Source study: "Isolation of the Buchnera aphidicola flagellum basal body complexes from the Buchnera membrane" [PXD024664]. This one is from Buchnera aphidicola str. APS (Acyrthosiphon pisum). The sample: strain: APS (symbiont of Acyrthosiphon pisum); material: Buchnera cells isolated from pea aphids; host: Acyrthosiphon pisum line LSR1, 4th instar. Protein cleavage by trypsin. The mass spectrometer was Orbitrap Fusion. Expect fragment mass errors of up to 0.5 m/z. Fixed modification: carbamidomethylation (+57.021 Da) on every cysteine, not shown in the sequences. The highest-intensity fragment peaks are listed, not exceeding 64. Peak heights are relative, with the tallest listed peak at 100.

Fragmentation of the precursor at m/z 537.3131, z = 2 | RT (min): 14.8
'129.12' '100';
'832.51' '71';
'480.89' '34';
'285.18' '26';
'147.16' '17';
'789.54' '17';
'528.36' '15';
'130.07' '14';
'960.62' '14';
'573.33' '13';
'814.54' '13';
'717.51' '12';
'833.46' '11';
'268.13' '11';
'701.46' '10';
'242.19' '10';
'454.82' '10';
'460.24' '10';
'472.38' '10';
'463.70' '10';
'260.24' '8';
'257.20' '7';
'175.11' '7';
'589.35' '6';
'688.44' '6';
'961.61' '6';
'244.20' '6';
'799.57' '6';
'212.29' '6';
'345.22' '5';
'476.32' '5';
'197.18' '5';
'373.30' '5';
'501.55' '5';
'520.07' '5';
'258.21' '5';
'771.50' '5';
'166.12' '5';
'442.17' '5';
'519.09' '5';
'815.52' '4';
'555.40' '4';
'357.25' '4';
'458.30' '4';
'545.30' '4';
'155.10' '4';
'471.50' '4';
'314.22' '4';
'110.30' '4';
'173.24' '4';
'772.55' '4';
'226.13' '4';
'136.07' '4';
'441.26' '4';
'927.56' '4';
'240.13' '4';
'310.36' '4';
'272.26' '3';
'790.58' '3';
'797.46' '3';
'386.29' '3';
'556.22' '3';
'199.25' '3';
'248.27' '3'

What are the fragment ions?
y1 +K at 147.16, y2 +L at 260.24, y3 +I at 373.30, y4 +K at 501.55, b2 +EN at 244.20, b4 +ES at 460.24, b5 +I at 573.33, b7 +KI at 814.54, b8 +L at 927.56, y1-H2O at 129.12, y2-H2O at 242.19, b2-H2O at 226.13, b4-H2O at 442.17, b5-H2O at 555.40, b7-NH3 at 797.46, a3 at 345.22, a5 at 545.30, y6 or b6 at 701.46, parent-H2O^2 at 528.36, b7 M+1 at 815.52

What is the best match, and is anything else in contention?
ENESIKILK
Confidence: very strong
Next best: none found

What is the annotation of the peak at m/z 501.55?
m/z 501.55 is y4: the last 4 residues (KILK), charge 1+.

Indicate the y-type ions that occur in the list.
y1, y2, y3 and y4.

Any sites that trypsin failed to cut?
1, located after K6.

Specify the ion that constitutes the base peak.
The ion at m/z 129.12 is y1-H2O, corresponding to the last residue (K), charge 1+ after loss of water.